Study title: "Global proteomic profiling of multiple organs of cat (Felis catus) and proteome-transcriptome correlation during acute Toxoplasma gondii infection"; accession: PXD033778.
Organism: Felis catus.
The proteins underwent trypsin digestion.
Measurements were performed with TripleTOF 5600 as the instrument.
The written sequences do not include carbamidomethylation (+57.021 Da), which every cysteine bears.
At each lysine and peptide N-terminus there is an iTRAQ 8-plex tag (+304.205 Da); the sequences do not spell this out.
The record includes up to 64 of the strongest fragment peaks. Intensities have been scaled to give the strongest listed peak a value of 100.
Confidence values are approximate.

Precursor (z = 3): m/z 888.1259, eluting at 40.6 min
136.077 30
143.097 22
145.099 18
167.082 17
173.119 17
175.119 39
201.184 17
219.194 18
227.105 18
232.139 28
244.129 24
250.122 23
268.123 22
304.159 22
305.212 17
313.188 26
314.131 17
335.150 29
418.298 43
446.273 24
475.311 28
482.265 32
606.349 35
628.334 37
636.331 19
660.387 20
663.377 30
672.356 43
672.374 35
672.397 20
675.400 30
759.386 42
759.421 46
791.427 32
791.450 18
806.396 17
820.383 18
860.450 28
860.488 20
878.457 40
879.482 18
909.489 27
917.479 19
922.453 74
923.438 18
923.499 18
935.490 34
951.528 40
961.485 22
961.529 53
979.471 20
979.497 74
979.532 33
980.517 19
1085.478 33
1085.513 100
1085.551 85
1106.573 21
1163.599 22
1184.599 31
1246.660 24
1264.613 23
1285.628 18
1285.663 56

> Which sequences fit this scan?
1. LGMGQSTPSTLTVYYSPETIGR (0.99)

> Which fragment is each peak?
1085.513 is y9 | 922.453 is y8 | 418.298 is b1 | 759.386 is y7 | 878.457 is b6 | 175.119 is y1 | 606.349 is b3 | 672.374 is y6 | 979.532 is b7 | 1184.599 is y10 | 663.377 is b4 | 136.077 is Imm-Y | 232.139 is y2 | 475.311 is b2 | 860.450 is b6-H2O | 1246.660 is b10-H2O | 446.273 is y4 | 1163.599 is b9 | 791.450 is b5 | 1285.628 is y11 | 173.119 is y3²⁺ | 314.131 is int. SPE | 305.212 is whole tag

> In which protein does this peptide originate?
B-cell receptor CD22 (CD22, A0ABI7YRF3), residues 661 to 682.